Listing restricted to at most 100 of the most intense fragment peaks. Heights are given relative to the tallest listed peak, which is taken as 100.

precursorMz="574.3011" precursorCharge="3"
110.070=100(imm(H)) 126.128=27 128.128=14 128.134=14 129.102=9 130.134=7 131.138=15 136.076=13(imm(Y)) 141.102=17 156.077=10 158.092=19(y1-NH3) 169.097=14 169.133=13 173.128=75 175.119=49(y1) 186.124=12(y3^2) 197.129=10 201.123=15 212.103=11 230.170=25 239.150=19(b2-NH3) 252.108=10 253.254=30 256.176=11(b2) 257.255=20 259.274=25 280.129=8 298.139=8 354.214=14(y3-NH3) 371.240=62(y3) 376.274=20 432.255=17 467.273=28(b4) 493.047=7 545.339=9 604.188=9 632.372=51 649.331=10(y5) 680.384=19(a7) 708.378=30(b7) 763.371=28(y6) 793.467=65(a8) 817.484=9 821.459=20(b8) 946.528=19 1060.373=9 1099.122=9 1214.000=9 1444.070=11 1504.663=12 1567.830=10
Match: VRPNPGSIHNYDPVR
Est. probability: 99%
Intensity explained: 46%
Bond coverage: 8 of 14
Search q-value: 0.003
Protein match: Nebulin (MGAL_10B004626, A0A8B6GWS1)
Position in protein: 312-326
Species: Mytilus galloprovincialis
Neutral mass: 1719.881 Da

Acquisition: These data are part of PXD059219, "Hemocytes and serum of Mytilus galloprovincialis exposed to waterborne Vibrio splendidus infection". Derived from Mytilus galloprovincialis. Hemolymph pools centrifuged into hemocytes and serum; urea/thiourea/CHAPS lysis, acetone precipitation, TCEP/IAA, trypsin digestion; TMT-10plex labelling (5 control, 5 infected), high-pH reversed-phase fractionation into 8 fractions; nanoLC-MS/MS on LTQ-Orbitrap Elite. Recorded for this sample: run type: fraction series; material: hemocytes; tmt mix: 5 control and 5 Vibrio splendidus infected pools; fraction: high pH fraction 2. Enzyme: trypsin. Data were collected on LTQ Orbitrap Elite.